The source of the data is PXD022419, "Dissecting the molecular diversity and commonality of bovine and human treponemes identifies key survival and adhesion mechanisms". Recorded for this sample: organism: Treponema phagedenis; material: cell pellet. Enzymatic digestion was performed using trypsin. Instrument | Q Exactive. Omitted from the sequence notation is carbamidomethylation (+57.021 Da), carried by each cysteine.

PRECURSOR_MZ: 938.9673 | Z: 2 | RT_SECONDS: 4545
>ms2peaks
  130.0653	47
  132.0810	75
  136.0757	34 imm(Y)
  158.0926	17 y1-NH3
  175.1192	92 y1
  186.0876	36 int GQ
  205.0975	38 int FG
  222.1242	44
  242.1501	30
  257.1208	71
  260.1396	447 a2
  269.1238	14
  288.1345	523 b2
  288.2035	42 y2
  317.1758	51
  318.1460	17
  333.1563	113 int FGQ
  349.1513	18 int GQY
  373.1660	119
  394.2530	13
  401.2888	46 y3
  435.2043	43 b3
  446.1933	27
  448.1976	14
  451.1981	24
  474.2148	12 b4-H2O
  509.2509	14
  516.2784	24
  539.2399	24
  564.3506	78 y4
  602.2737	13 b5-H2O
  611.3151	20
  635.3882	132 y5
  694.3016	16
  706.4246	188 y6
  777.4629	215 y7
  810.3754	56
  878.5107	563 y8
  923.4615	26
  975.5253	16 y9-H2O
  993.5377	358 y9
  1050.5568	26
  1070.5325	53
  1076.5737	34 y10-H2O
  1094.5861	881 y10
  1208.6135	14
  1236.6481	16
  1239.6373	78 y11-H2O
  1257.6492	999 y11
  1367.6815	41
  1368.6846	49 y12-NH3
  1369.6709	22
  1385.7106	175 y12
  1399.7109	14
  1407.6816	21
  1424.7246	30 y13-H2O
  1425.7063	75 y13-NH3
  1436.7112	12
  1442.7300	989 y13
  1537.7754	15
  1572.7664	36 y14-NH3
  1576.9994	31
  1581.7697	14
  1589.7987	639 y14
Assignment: TWFGQYTDTAAAYLLR (0.99)
Molecular formula: C88H125N21O25
Monoisotopic mass: 1875.9155 Da
Error: +2.4 ppm
Backbone bonds with an ion: 14 of 15
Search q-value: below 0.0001
Observed mass: 1875.920 Da